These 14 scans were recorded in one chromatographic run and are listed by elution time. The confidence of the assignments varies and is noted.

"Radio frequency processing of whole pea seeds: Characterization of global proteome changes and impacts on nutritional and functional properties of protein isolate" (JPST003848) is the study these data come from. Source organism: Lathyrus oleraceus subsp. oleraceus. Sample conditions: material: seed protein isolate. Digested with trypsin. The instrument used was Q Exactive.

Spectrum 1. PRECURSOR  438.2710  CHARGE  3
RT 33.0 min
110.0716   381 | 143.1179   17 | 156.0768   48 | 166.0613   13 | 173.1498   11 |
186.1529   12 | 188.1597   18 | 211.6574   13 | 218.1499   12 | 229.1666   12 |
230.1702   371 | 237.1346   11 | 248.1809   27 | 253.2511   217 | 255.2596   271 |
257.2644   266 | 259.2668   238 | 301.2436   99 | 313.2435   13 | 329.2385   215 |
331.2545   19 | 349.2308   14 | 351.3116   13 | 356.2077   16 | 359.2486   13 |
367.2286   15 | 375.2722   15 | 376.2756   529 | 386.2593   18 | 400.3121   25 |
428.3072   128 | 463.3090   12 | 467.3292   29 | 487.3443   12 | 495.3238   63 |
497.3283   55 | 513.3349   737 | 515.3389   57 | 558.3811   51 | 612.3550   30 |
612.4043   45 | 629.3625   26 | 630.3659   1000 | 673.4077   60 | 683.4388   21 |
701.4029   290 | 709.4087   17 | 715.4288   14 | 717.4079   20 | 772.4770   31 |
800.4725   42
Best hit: [TMT6plex]-VVSDAVHK[TMT6plex], secure, 99%
Annotated peaks:
630.3659	b4
513.3349	y2
376.2756	y1
110.0716	immonium H
230.1702	tag ion
701.4029	b5
329.2385	b1
428.3072	b2
301.2436	a1
495.3238	y2-H2O
673.4077	a5
515.3389	b3
497.3283	b3-H2O
612.4043	y3
800.4725	b6
772.4770	a6
612.3550	b4-H2O
400.3121	a2
683.4388	y4
359.2486	y1-NH3
487.3443	a3
237.1346	int. VH

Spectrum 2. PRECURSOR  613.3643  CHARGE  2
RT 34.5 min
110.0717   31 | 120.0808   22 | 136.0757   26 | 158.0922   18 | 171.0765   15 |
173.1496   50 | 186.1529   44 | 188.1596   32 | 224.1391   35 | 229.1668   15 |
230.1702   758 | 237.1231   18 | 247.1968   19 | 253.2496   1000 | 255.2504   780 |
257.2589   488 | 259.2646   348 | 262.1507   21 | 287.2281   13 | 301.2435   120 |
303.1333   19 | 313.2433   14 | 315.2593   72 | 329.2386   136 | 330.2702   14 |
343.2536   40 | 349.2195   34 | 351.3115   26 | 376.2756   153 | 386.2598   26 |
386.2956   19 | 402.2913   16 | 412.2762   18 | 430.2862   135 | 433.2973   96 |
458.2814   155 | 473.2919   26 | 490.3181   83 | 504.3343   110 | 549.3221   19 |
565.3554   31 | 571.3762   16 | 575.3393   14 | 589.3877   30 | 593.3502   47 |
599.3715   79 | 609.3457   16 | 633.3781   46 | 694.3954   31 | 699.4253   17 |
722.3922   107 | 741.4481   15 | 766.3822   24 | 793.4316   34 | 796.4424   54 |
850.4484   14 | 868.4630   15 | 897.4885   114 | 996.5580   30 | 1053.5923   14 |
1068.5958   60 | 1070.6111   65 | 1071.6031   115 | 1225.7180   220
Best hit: [TMT6plex]-VTYEAGK[TMT6plex], secure, 99%
Annotated peaks:
230.1702	tag ion
1225.7180	precursor
376.2756	y1
329.2386	b1
430.2862	b2
301.2435	a1
897.4885	y6
504.3343	y3
722.3922	b4
433.2973	y2
796.4424	y5
593.3502	b3
633.3781	y4
793.4316	b5
565.3554	a3
694.3954	a4
136.0757	immonium Y
412.2762	b2-H2O
402.2913	a2
575.3393	b3-H2O
850.4484	b6

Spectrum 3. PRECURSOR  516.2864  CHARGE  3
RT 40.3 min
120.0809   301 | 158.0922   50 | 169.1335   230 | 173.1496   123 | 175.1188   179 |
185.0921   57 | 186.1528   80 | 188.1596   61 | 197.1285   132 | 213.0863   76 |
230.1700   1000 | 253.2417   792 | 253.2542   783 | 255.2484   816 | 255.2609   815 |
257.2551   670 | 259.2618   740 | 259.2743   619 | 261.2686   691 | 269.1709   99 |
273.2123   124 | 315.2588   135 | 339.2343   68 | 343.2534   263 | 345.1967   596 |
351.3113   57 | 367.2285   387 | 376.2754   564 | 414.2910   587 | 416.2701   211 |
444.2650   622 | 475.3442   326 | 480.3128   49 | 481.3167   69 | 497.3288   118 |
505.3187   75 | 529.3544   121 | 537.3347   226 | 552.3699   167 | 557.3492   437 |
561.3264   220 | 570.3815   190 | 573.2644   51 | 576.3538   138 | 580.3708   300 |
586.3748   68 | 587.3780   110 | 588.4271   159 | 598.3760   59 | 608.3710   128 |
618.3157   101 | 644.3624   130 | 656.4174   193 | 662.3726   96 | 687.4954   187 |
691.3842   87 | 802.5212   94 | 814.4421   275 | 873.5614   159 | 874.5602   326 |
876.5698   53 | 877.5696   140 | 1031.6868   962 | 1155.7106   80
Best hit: [TMT6plex]-IAM[Oxidation]TAPVVTNER, probable, 90%
Annotated peaks:
230.1700	tag ion
414.2910	b2
814.4421	y7
343.2534	b1
561.3264	b3
175.1188	y1
315.2588	a1
644.3624	b4-H2O
497.3288	b3-CH4SO
618.3157	y5
662.3726	b4
598.3760	b4-CH4SO
158.0922	y1-NH3
Probably co-isolated: [TMT6plex]-HIGAFPDAEK[TMT6plex], charge 3, m/z 514.96; its peaks: y1 376.2754, b2 480.3128, y2 505.3187, b3 537.3347, y3 576.3538, b4 608.3710, y4 691.3842

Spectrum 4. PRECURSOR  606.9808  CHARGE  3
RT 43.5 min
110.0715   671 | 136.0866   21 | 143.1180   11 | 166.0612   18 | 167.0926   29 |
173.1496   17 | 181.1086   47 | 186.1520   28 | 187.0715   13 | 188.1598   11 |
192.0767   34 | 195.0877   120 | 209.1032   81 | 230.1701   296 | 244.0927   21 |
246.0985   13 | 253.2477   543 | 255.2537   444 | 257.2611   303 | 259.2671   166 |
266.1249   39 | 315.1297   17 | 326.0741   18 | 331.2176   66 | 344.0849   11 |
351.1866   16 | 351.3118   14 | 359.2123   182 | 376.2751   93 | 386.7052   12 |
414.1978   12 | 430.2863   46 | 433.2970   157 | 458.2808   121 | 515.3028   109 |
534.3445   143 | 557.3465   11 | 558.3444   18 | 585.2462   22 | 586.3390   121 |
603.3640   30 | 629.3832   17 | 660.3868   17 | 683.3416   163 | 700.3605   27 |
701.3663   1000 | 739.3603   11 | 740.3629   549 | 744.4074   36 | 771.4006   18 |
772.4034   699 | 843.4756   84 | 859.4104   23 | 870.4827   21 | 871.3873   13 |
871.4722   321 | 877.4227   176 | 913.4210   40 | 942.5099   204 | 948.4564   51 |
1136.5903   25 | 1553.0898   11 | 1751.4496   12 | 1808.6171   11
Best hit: [+229.1629]-EVGADAVAHGC[+45.9877]TGK[+229.1629], probable, 90%
Annotated peaks:
701.3663	b5
772.4034	b6
110.0715	immonium H
740.3629	y5
871.4722	b7
230.1701	tag ion
942.5099	b8
359.2123	b1
877.4227	y6
683.3416	y4
433.2970	y2
534.3445	y3
458.2808	b2
586.3390	b4
195.0877	int. HG
515.3028	b3
376.2751	y1
843.4756	a7
209.1032	int. AH
331.2176	a1
948.4564	y7
181.1086	int. AH-CO
430.2863	a2
266.1249	int. AHG
744.4074	a6
167.0926	int. HG-CO
1136.5903	b10
859.4104	y6-H2O
244.0927	int. GAD
558.3444	a4
315.1297	int. GADA
187.0715	int. AD
344.0849	int. HGC[+45.9877]

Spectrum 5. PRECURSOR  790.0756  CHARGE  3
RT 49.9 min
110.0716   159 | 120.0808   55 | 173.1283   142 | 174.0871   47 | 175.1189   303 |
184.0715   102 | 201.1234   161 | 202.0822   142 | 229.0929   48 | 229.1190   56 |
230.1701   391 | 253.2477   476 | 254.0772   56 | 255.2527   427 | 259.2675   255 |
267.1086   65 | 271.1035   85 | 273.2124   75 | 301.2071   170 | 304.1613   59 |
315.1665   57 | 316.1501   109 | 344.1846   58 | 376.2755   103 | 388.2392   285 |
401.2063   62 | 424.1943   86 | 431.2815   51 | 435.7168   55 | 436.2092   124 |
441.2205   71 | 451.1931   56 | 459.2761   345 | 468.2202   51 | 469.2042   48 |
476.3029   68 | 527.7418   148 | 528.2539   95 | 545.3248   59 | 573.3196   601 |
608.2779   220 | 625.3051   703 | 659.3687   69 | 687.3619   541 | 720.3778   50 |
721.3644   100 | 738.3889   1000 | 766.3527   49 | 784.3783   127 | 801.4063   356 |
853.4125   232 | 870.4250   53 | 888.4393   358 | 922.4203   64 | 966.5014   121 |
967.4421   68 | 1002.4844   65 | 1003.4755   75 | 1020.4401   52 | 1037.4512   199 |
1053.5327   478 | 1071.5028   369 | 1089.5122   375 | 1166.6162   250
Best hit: [TMT6plex]-ASANNNSNSLLSLDLPSHER, secure, 99%
Annotated peaks:
738.3889	y6
625.3051	y5
573.3196	b4
687.3619	b5
1053.5327	y9
230.1701	tag ion
1089.5122	b9
1071.5028	b9-H2O
888.4393	b7
801.4063	b6
459.2761	b3
175.1189	y1
388.2392	b2
1166.6162	y10
853.4125	y7
608.2779	y5-NH3
301.2071	b1
201.1234	int. SL
110.0716	immonium H
202.0822	int. NS
173.1283	int. SL-CO
784.3783	b6-NH3
966.5014	y8
316.1501	int. SLD
184.0715	int. NS-H2O
721.3644	y6-NH3
528.2539	y4
424.1943	y3-NH3
273.2124	a1
441.2205	y3
659.3687	a5
267.1086	int. HE
1002.4844	b8
545.3248	a4
304.1613	y2
315.1665	int. NSL
229.1190	int. LD
451.1931	int. PSHE
870.4250	b7-H2O
431.2815	a3
720.3778	y6-H2O
229.0929	int. NN
174.0871	int. NS-CO

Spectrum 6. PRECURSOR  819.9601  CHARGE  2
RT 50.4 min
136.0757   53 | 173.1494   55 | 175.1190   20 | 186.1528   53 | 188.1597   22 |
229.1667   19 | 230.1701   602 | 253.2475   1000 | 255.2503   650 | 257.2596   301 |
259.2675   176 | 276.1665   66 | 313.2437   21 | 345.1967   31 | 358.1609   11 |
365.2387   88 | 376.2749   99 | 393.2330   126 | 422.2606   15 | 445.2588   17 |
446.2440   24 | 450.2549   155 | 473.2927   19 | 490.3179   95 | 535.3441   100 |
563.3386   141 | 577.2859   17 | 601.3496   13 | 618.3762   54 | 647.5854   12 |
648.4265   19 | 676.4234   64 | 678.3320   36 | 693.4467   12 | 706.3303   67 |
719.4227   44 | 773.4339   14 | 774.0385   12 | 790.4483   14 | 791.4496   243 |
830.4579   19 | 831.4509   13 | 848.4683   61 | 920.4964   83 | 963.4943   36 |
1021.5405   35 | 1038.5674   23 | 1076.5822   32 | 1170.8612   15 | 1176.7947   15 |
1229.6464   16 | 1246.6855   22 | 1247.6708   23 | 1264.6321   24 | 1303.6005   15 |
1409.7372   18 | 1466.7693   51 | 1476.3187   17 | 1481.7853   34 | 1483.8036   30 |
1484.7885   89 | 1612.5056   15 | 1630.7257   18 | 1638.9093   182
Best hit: [TMT6plex]-YGLLDETQNK[TMT6plex], secure, 99%
Annotated peaks:
230.1701	tag ion
791.4496	b5
1638.9093	precursor
450.2549	b2
563.3386	b3
393.2330	b1
535.3441	a3
376.2749	y1
490.3179	y2
365.2387	a1
920.4964	b6
676.4234	b4
848.4683	y5
618.3762	y3
136.0757	immonium Y
719.4227	y4
963.4943	y6
1021.5405	b7
1076.5822	y7
1246.6855	y9
648.4265	a4
473.2927	y2-NH3
830.4579	y5-H2O
1229.6464	y9-NH3
422.2606	a2
773.4339	b5-H2O
601.3496	y3-NH3
358.1609	int. LDE

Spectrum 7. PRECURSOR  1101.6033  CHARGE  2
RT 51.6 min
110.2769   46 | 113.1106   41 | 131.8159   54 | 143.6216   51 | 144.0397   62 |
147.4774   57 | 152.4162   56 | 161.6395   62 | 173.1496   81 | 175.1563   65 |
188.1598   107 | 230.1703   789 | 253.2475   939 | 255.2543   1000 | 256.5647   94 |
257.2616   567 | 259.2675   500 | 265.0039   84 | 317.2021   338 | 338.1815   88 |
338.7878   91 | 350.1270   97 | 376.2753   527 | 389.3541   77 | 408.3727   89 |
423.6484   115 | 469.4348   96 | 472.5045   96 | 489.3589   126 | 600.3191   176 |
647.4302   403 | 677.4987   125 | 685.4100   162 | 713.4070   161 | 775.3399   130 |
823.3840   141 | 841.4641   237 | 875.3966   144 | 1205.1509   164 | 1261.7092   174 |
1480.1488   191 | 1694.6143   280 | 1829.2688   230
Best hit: [TMT6plex]-SPEGLQTPESNSVSALK[TMT6plex], probable, 90%
Annotated peaks:
230.1703	tag ion
376.2753	y1
647.4302	y4
317.2021	b1
841.4641	b6
600.3191	b4
685.4100	a5
713.4070	b5
489.3589	y2

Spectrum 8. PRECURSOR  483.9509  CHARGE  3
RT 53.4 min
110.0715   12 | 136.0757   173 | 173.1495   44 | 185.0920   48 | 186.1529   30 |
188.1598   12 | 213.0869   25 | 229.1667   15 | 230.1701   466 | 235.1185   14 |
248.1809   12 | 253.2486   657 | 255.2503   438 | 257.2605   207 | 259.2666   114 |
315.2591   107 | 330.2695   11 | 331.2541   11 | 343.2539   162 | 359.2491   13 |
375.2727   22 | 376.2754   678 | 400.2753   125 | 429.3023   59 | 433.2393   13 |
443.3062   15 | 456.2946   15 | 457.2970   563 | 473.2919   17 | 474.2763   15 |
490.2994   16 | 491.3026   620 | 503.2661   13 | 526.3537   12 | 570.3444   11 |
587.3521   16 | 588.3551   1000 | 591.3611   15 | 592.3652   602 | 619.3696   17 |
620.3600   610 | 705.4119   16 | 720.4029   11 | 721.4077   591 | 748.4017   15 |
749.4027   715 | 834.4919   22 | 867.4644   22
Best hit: [TMT6plex]-LGGYEIPDK[TMT6plex], secure, 99%
Annotated peaks:
588.3551	y3
749.4027	b5
376.2754	y1
491.3026	y2
620.3600	b4
592.3652	a4
721.4077	a5
457.2970	b3
230.1701	tag ion
136.0757	immonium Y
343.2539	b1
400.2753	b2
315.2591	a1
429.3023	a3
185.0920	int. PD-CO
213.0869	int. PD
473.2919	y2-H2O
474.2763	y2-NH3
359.2491	y1-NH3
570.3444	y3-H2O

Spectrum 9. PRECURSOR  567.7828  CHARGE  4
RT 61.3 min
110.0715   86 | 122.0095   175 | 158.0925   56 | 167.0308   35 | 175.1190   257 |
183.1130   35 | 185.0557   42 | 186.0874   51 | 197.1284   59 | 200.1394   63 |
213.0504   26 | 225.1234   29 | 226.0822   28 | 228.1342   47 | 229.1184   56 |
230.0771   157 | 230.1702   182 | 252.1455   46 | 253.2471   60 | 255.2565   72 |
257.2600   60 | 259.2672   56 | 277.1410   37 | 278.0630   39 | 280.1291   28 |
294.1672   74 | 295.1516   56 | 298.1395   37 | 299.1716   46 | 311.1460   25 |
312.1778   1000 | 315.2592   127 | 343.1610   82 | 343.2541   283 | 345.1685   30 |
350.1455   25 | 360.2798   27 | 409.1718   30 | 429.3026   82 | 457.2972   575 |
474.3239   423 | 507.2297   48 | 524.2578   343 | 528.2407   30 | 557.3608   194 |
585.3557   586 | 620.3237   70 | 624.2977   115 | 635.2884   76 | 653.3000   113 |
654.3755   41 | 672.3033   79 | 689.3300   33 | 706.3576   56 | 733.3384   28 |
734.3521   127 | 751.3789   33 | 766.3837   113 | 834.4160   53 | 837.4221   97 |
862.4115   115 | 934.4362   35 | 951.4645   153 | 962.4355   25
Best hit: [+229.1629]-LNQC[+45.9877]QLDNINALEPDHR, probable, 90%
Annotated peaks:
312.1778	y2
585.3557	b3
457.2972	b2
524.2578	y4
343.2541	b1
175.1190	y1
557.3608	a3
230.1702	tag ion
230.0771	int. DN
951.4645	y8
734.3521	b4
315.2592	a1
862.4115	b5
653.3000	y5
766.3837	y6
837.4221	y7
110.0715	immonium H
343.1610	int. LDN
429.3026	a2
635.2884	y5-H2O
294.1672	y2-H2O
200.1394	int. NI-CO
229.1184	int. LD
706.3576	a4
295.1516	y2-NH3
158.0925	y1-NH3
834.4160	a5
186.0874	int. NA
507.2297	y4-NH3
228.1342	int. NI
299.1716	int. INA
278.0630	int. QC[+45.9877]
934.4362	y8-NH3
350.1455	int. PDH

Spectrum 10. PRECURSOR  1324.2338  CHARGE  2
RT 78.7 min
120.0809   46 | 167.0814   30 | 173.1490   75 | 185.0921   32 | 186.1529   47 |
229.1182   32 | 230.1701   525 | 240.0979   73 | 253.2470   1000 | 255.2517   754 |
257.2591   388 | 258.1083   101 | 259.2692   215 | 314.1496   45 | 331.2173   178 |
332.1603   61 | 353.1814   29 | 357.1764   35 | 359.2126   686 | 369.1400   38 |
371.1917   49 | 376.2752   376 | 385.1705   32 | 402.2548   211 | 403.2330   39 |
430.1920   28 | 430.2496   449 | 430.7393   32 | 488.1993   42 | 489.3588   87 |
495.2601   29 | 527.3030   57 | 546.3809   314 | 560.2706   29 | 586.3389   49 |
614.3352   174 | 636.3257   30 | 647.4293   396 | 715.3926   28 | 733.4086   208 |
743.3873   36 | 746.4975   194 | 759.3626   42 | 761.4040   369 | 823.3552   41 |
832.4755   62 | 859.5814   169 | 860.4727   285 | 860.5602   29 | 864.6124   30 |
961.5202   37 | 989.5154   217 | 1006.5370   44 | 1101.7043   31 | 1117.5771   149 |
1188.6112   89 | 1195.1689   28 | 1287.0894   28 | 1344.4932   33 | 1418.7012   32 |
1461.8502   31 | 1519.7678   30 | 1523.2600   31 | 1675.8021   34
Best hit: [TMT6plex]-EAPSFVEQATEQEILVTGIK[TMT6plex], secure, 99%
Annotated peaks:
359.2126	b1
230.1701	tag ion
430.2496	b2
647.4293	y4
376.2752	y1
761.4040	b5
546.3809	y3
860.4727	b6
989.5154	b7
402.2548	a2
733.4086	a5
746.4975	y5
331.2173	a1
614.3352	b4
859.5814	y6
1117.5771	b8
258.1083	int. EQ
1188.6112	b9
489.3588	y2
240.0979	int. EQ-H2O
832.4755	a6
332.1603	int. PSF
527.3030	b3
371.1917	int. QEI
586.3389	a4
120.0809	immonium F
314.1496	int. PSF-H2O
488.1993	int. TEQE
961.5202	a7
743.3873	b5-H2O
357.1764	int. VEQ
1675.8021	b13
185.0921	int. PS
1418.7012	b11
229.1182	int. VE
1101.7043	y8
167.0814	int. PS-H2O
353.1814	int. QEI-H2O
560.2706	int. PSFVE
430.1920	int. EQAT

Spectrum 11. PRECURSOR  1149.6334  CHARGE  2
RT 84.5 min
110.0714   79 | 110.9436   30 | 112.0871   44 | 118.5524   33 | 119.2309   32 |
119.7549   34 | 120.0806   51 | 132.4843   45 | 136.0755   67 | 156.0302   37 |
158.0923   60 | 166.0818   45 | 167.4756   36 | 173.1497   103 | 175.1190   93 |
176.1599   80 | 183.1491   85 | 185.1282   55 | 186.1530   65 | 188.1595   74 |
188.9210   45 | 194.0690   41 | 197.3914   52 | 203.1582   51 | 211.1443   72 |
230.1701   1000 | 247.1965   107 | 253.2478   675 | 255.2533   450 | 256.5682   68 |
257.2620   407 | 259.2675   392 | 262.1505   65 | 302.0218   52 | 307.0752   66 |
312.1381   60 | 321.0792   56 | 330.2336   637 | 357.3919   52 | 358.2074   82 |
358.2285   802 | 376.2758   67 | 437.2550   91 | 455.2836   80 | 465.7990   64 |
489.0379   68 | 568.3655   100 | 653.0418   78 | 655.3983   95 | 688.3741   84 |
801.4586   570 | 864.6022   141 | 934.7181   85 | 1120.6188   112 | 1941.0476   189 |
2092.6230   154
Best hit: [TMT6plex]-QPLSAALTEELDLALQNSR, probable, 90%
Annotated peaks:
230.1701	tag ion
358.2285	b1
330.2336	a1
801.4586	y7
568.3655	b3
655.3983	b4
175.1190	y1
688.3741	y6
455.2836	b2
262.1505	y2
158.0923	y1-NH3
112.0871	immonium R-NH3

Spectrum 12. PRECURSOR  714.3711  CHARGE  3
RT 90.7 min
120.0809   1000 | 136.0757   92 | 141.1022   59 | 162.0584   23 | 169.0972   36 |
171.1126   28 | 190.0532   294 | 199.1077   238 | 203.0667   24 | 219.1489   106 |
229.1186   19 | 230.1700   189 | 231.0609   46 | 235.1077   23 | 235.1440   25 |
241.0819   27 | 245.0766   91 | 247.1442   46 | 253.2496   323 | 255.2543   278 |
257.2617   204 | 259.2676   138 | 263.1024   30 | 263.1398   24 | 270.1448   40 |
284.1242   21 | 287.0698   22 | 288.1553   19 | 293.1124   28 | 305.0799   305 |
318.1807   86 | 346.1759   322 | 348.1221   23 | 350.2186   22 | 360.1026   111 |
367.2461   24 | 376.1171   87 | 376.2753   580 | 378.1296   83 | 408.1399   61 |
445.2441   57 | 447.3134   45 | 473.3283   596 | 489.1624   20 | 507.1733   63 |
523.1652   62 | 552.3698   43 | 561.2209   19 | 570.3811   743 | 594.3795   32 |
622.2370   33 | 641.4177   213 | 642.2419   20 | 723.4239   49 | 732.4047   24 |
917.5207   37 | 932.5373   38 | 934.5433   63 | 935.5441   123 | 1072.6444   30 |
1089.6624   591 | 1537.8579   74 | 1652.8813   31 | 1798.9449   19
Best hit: [Acetyl]-M[Oxidation]DAIDSVFDPLREFAK[TMT6plex], probable, 90%
Annotated peaks:
120.0809	immonium F
1089.6624	y7
376.2753	y1
305.0799	b2
190.0532	b1
230.1700	tag ion
376.1171	b3
1537.8579	y11
723.4239	y4
447.3134	y2
594.3795	y3
1652.8813	y12
1072.6444	y7-NH3
241.0819	b2-CH4SO
367.2461	int. PLR
162.0584	a1
348.1221	a3
287.0698	b2-H2O

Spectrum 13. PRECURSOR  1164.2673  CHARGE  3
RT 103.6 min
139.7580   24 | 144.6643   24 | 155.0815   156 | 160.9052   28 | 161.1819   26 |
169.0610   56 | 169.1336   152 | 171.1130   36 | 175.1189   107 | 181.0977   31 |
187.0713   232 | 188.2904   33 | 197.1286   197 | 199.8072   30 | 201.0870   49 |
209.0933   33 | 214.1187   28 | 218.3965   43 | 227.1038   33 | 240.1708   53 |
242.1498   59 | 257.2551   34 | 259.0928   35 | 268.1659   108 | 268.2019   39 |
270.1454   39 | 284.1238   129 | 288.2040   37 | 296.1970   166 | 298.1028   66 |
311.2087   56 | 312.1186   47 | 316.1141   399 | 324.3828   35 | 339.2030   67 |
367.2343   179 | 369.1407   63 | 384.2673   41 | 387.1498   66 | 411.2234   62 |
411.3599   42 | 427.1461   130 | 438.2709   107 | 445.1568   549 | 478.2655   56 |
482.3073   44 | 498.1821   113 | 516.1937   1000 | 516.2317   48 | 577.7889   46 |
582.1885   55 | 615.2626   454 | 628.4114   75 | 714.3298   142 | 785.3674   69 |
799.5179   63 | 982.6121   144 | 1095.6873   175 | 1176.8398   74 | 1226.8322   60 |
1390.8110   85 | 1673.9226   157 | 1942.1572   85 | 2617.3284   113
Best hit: [Acetyl]-SGEEAVVAAEPVVAAPGIPGEPM[Oxidation]DIM[Oxidation]TAVQLVLR, probable, 90%
Annotated peaks:
516.1937	b5
445.1568	b4
615.2626	b6
316.1141	b3
187.0713	b2
197.1286	int. PV
367.2343	int. PVVA
1095.6873	y10-CH4SO
296.1970	int. PVV
155.0815	int. PG
169.1336	int. PV-CO
714.3298	b7
427.1461	b4-H2O
284.1238	int. PGE
498.1821	b5-H2O
268.1659	int. PGI
175.1189	y1
438.2709	int. PVVAA
628.4114	y5
785.3674	b8
339.2030	int. VAAP
387.1498	int. GEEA
298.1028	b3-H2O
242.1498	int. QL
169.0610	b2-H2O
201.0870	int. EA
288.2040	y2
171.1130	int. AV
259.0928	int. EE
209.0933	int. EP-H2O
227.1038	int. EP

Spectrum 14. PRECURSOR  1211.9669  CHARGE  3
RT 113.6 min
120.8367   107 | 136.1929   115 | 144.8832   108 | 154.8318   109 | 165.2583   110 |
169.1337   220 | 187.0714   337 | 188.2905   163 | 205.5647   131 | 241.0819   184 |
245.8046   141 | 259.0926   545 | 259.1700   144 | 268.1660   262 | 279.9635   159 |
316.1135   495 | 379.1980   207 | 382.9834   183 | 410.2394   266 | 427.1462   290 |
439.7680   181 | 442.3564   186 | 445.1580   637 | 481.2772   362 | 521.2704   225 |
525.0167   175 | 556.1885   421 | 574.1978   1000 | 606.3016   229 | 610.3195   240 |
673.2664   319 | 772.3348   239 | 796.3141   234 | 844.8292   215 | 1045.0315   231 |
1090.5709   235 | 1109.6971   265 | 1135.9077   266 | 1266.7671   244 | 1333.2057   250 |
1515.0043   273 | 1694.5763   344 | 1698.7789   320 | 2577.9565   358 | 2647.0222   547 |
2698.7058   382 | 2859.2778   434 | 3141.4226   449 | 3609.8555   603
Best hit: [Acetyl]-SGEEEVVAAVEPVAAAAVIPGEPMDIM[Oxidation]TALQLVLR, uncertain, 45%; else [Acetyl]-SGEEEVVAAVEPVAAAAVIPGEPM[Oxidation]DIMTALQLVLR, outside chance, 15%
Same sequence; the site is what is uncertain.
Annotated peaks for the first candidate:
574.1978	b5
445.1580	b4
316.1135	b3
556.1885	b5-H2O
481.2772	int. PVAAAA
187.0714	b2
673.2664	b6
427.1462	b4-H2O
410.2394	int. PVAAA
1109.6971	y10-CH4SO
268.1660	int. PVA
772.3348	b7